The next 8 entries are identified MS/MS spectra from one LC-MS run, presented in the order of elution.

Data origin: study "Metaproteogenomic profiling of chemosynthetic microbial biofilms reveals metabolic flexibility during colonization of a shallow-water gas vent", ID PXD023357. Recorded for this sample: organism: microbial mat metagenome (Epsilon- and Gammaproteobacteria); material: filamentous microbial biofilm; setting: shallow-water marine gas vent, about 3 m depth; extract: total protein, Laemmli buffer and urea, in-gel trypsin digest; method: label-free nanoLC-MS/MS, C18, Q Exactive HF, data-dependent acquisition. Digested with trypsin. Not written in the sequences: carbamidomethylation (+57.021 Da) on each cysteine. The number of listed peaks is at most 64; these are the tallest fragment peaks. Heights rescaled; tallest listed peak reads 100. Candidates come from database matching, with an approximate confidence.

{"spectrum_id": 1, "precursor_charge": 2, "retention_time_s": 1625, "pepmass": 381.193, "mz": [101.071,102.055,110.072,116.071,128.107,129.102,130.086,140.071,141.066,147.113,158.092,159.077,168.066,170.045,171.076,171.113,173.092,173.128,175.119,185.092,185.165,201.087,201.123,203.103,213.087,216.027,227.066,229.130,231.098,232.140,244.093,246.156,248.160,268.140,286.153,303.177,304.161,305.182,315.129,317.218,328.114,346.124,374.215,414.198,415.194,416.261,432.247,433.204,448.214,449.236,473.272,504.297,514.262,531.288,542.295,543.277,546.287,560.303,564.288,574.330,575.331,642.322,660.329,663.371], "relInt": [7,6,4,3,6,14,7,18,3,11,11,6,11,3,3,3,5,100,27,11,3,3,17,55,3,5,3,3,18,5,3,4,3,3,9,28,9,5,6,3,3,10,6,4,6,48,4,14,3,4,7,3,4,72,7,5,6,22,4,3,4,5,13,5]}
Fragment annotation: 175.12 (y1), 246.16 (y2), 303.18 (y3), 416.26 (y4), 531.29 (y5), 660.33 (y6), 231.10 (b2), 346.12 (b3), 158.09 (y1-NH3), 229.13 (y2-NH3), 286.15 (y3-NH3), 514.26 (y5-NH3), 642.32 (y6-H2O), 213.09 (b2-H2O), 328.11 (b3-H2O), 203.10 (a2), 171.11 (int. IG), 102.06 (imm(E))
Likeliest peptide: TEDIGAR
P(correct): 99%
Modifications: none; Molecular formula: C30H52N10O13; Intensity explained: 45%; Bonds covered: 6 of 6

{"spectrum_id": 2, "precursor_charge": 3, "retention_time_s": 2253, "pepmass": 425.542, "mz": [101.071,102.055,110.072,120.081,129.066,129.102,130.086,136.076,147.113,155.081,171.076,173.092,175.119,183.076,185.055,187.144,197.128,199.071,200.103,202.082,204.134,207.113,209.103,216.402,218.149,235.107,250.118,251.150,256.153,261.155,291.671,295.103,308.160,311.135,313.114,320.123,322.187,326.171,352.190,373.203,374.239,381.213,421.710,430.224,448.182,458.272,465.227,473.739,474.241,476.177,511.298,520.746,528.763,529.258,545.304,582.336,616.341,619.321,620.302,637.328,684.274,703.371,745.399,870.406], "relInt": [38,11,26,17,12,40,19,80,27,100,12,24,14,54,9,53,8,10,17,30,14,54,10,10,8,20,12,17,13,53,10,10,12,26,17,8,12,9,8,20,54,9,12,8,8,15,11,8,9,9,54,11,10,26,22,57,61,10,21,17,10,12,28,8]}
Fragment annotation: 147.11 (y1), 204.13 (y2), 261.16 (y3), 374.24 (y4), 511.30 (y5), 256.15 (y5^2+), 582.34 (y6), 291.67 (y6^2+), 745.40 (y7), 373.20 (y7^2+), 430.22 (y8^2+), 473.74 (y9^2+), 129.10 (y1-H2O), 130.09 (y1-NH3), 421.71 (y8-NH3^2+), 465.23 (y9-NH3^2+), 528.76 (y10-H2O^2+), 529.26 (y10-NH3^2+), 183.08 (b2-H2O), 311.14 (b3-H2O), 102.06 (a1), 173.09 (a2), 200.10 (int. AQ), 202.08 (int. SN), 207.11 (int. YA-CO), 209.10 (int. AH), 235.11 (int. YA), 251.15 (int. HL), 322.19 (int. AHL), 101.07 (imm(Q)), 110.07 (imm(H)), 136.08 (imm(Y)), 474.24 (y9^2+ M+1)
Likeliest peptide: EAQSNYAHLGGK
P(correct): 99%
Modifications: none; Molecular formula: C54H83N17O19; Intensity explained: 62%; Bonds covered: 9 of 11

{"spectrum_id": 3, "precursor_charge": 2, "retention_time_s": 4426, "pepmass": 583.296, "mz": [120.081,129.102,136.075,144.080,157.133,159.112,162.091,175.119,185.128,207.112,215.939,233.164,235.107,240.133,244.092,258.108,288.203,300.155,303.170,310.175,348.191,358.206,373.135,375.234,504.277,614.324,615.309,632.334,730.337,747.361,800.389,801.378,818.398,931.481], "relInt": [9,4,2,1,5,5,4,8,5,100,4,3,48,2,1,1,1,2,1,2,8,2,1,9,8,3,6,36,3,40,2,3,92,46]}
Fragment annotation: 175.12 (y1), 288.20 (y2), 375.23 (y3), 504.28 (y4), 632.33 (y5), 747.36 (y6), 818.40 (y7), 931.48 (y8), 235.11 (b2), 348.19 (b3), 358.21 (y3-NH3), 614.32 (y5-H2O), 615.31 (y5-NH3), 730.34 (y6-NH3), 800.39 (y7-H2O), 801.38 (y7-NH3), 207.11 (a2), 157.13 (int. IA-CO), 185.13 (int. IA), 244.09 (int. DQ), 258.11 (int. QE), 300.16 (int. IAD), 373.14 (int. DQE), 120.08 (imm(F))
Likeliest peptide: SFIADQESLR
P(correct): 99%
Modifications: none; Molecular formula: C50H80N14O18; Intensity explained: 94%; Bonds covered: 8 of 9

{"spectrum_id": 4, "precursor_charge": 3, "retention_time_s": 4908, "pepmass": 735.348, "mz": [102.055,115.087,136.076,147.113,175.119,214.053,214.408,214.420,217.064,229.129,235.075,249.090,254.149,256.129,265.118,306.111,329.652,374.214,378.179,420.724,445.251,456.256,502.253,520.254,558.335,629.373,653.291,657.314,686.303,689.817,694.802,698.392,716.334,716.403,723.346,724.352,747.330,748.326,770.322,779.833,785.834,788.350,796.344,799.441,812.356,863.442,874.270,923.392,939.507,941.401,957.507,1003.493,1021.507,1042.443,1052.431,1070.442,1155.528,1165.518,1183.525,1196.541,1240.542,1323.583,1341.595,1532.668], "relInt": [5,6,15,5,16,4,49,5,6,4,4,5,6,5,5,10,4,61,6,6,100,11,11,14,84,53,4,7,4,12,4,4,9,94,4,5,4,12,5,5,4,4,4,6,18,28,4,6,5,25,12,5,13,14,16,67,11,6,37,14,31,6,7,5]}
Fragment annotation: 175.12 (y1), 374.21 (y4), 445.25 (y5), 558.34 (y6), 629.37 (y7), 716.40 (y8), 863.44 (y9), 1021.51 (y11), 812.36 (b6), 941.40 (b7), 1070.44 (b8), 1183.53 (b9), 1240.54 (b10), 1341.60 (b11), 229.13 (y2-NH3), 698.39 (y8-H2O), 799.44 (y9-CH4SO), 957.51 (y11-CH4SO), 1003.49 (y11-H2O), 502.25 (y11-H2O^2+), 923.39 (b7-H2O), 1052.43 (b8-H2O), 1165.52 (b9-H2O), 1323.58 (b11-H2O), 102.06 (a1), 265.12 (a2), 1042.44 (a8), 1155.53 (a9), 217.06 (int. M(ox)S-H2O), 235.08 (int. M(ox)S), 249.09 (int. TM(ox)), 306.11 (int. GTM(ox)), 520.25 (int. YRAE), 136.08 (imm(Y))
Likeliest peptide: EYYRAEEELGTM(ox)SAIAGAAR
P(correct): 99%
Modifications: oxidation on M12; Molecular formula: C93H146N26O34S; Intensity explained: 78%; Bonds covered: 12 of 19

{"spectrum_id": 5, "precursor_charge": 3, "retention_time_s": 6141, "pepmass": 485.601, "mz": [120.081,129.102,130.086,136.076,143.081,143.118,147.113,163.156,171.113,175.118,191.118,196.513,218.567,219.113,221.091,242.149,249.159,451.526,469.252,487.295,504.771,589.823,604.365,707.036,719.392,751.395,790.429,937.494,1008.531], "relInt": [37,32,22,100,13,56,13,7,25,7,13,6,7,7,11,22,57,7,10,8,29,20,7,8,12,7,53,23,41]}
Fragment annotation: 147.11 (y1), 604.37 (y5), 719.39 (y6), 790.43 (y7), 937.49 (y8), 469.25 (y8^2+), 1008.53 (y9), 504.77 (y9^2+), 589.82 (y11^2+), 129.10 (y1-H2O), 130.09 (y1-NH3), 249.16 (a2), 143.12 (int. GI-CO), 171.11 (int. GI), 191.12 (int. AF-CO), 219.11 (int. AF), 221.09 (int. YG), 242.15 (int. GIA), 120.08 (imm(F)), 136.08 (imm(Y))
Likeliest peptide: IYGIAFADKESLK
P(correct): 99%
Modifications: none; Molecular formula: C68H107N15O20; Intensity explained: 89%; Bonds covered: 7 of 12

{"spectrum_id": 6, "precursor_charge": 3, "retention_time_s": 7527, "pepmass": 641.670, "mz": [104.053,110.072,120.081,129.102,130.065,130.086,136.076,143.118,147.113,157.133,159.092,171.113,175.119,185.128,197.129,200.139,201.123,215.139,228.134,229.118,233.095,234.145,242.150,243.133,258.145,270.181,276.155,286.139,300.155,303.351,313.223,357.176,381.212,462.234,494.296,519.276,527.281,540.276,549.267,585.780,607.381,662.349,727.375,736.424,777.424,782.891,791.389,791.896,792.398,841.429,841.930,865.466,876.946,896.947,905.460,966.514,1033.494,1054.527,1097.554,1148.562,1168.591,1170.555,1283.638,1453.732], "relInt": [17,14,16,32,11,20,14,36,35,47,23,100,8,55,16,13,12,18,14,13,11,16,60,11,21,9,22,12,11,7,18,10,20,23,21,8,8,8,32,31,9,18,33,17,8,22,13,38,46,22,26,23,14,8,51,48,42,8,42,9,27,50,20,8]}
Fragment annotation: 147.11 (y1), 276.16 (y2), 462.23 (y3), 549.27 (y4), 662.35 (y5), 791.39 (y6), 1033.49 (y8), 1170.56 (y9), 585.78 (y9^2+), 1283.64 (y10), 1453.73 (y12), 727.38 (y12^2+), 791.90 (y13^2+), 841.43 (y14^2+), 876.95 (y15^2+), 905.46 (y16^2+), 171.11 (b2), 242.15 (b3), 527.28 (b6), 129.10 (y1-H2O), 130.09 (y1-NH3), 258.15 (y2-H2O), 782.89 (y13-H2O^2+), 896.95 (y16-NH3^2+), 143.12 (a2), 201.12 (int. LS), 215.14 (int. EL-CO), 228.13 (int. GAV), 229.12 (int. VE), 243.13 (int. EL), 286.14 (int. VEG), 300.16 (int. AVE), 357.18 (int. GAVE), 110.07 (imm(H)), 159.09 (imm(W)), 792.40 (y13^2+ M+1), 841.93 (y14^2+ M+1)
Likeliest peptide: IGAVEGLLHNQELSWEK
P(correct): 99%
Modifications: none; Molecular formula: C86H135N23O27; Intensity explained: 66%; Bonds covered: 15 of 16

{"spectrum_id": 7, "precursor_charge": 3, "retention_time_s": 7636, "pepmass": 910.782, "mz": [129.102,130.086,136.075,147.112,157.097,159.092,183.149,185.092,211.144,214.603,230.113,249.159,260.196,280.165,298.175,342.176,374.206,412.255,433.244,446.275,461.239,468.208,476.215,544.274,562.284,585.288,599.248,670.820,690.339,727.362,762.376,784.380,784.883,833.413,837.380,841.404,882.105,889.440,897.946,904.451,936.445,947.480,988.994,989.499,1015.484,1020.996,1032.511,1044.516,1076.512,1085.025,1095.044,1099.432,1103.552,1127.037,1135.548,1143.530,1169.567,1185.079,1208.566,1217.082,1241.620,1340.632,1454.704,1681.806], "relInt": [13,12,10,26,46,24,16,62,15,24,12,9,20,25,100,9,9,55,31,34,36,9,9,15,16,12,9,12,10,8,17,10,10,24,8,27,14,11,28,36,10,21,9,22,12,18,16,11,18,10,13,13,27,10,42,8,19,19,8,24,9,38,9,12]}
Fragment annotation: 147.11 (y1), 260.20 (y2), 1169.57 (y11), 585.29 (y11^2+), 727.36 (y14^2+), 784.38 (y15^2+), 1681.81 (y16), 841.40 (y16^2+), 897.95 (y17^2+), 947.48 (y18^2+), 1021.00 (y19^2+), 1085.03 (y20^2+), 1135.55 (y21^2+), 1217.08 (y22^2+), 185.09 (b2), 298.18 (b3), 461.24 (b4), 562.28 (b5), 690.34 (b6), 837.38 (b7), 936.45 (b8), 129.10 (y1-H2O), 130.09 (y1-NH3), 989.50 (y10-NH3), 889.44 (y17-NH3^2+), 988.99 (y19-CH4SO^2+), 1076.51 (y20-NH3^2+), 1103.55 (y21-CH4SO^2+), 1127.04 (y21-NH3^2+), 1185.08 (y22-CH4SO^2+), 1208.57 (y22-NH3^2+), 280.17 (b3-H2O), 544.27 (b5-H2O), 1032.51 (b9-NH3), 157.10 (a2), 433.24 (a4), 183.15 (int. PL-CO), 211.14 (int. PL), 230.11 (int. TQ), 342.18 (int. LNN), 374.21 (int. PLY), 476.22 (int. TQM(ox)V), 136.08 (imm(Y)), 784.88 (y15^2+ M+1)
Likeliest peptide: SPLYTQM(ox)VLNNVGQYAATPGSDFLK
P(correct): 99%
Modifications: oxidation on M7; Molecular formula: C122H188N30O39S; Intensity explained: 70%; Bonds covered: 13 of 24

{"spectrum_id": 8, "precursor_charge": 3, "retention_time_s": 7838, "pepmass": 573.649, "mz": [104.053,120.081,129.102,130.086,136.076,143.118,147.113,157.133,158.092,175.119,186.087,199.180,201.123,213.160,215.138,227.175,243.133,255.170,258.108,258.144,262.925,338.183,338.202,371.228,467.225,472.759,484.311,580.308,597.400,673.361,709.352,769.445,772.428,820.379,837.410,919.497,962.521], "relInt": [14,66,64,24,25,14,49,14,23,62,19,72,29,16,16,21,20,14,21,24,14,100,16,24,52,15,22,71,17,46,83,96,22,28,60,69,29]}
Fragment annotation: 175.12 (y1), 338.18 (y2), 467.23 (y3), 580.31 (y4), 709.35 (y5), 837.41 (y6), 258.14 (b2), 371.23 (b3), 484.31 (b4), 597.40 (b5), 769.45 (b7), 158.09 (y1-NH3), 820.38 (y6-NH3), 199.18 (int. IL-CO), 215.14 (int. EI-CO), 227.18 (int. IL), 243.13 (int. EI), 258.11 (int. QE), 136.08 (imm(Y))
Likeliest peptide: KEILLDGLQELEYR
P(correct): 99%
Modifications: none; Molecular formula: C77H127N19O25; Intensity explained: 61%; Bonds covered: 11 of 13